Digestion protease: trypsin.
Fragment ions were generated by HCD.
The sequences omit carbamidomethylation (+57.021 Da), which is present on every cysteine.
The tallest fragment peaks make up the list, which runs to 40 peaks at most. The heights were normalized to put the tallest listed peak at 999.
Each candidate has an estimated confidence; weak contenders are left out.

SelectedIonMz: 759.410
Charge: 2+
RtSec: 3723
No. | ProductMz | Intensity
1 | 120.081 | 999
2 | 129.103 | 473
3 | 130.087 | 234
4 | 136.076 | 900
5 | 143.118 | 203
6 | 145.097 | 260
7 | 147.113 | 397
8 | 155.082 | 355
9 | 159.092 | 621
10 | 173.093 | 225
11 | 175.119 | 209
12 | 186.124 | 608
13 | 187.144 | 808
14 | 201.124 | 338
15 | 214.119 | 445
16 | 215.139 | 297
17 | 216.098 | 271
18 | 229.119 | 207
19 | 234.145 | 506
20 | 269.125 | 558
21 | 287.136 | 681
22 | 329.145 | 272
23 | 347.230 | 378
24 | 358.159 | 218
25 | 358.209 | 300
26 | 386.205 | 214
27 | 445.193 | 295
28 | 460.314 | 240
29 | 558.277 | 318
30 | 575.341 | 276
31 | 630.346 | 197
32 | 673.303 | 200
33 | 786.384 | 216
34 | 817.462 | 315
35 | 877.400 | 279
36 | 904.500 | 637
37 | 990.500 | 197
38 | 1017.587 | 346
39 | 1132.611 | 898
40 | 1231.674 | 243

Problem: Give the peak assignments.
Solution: y1-H2O 129.10, y1-NH3 130.09, a2 145.10, y1 147.11, b2-H2O 155.08, b2 173.09, internal NV-CO 186.12, internal LS 201.12, internal NV 214.12, internal TN 216.10, internal DL 229.12, y2 234.15, b3-H2O 269.13, b3 287.14, internal NVD 329.15, y3 347.23, internal LED 358.16, a4 358.21, b4 386.21, internal SLED 445.19, y4 460.31, y5 575.34, y7 817.46, y8 904.50, y9 1017.59, y10 1132.61, y11 1231.67

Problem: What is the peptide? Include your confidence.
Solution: ATNVDLSLEDIISK [0.99]

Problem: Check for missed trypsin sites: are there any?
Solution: No missed cleavages.

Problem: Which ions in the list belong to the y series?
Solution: y1, y2, y3, y4, y5, y7, y8, y9, y10 and y11.

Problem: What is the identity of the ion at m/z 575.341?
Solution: The ion y5 gives the peak at m/z 575.341; it corresponds to the last 5 residues (DIISK), charge 1+.